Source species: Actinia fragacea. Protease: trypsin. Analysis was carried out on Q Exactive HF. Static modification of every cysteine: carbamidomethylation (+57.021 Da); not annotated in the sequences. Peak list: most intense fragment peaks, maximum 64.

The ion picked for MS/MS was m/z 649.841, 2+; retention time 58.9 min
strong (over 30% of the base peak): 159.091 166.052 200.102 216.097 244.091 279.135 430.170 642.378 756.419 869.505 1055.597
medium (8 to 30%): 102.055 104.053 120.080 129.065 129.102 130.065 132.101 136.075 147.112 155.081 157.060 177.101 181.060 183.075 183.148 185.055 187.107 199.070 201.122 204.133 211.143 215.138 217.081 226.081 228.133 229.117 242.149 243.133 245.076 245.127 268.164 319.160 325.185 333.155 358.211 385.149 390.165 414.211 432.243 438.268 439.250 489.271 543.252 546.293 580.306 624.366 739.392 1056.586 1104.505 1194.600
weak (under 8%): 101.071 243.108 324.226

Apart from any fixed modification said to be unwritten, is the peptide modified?
No.

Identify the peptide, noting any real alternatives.
NEWLNPLLDGK
Probability: 99%
Runners-up: none close

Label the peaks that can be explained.
642.378	y6
159.091	imm. W
244.091	b2
869.505	y8
756.419	y7
430.170	b3
216.097	a2
432.243	y4
102.055	imm. E
226.081	b2-H2O
204.133	y2
319.160	y3
211.143	int(PL)
129.102	y1-H2O
183.148	int(PL-CO)
325.185	int(LNP)
439.250	int(PLLD)
201.122	int(LD-CO)
147.112	y1
228.133	int(LN)
739.392	y7-NH3
414.211	int(WLN)
229.117	int(LD)
624.366	y6-H2O
543.252	b4
187.107	y2-NH3
438.268	int(LNPL)
324.226	int(PLL)

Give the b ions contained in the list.
b2, b3 and b4.

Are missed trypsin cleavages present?
None.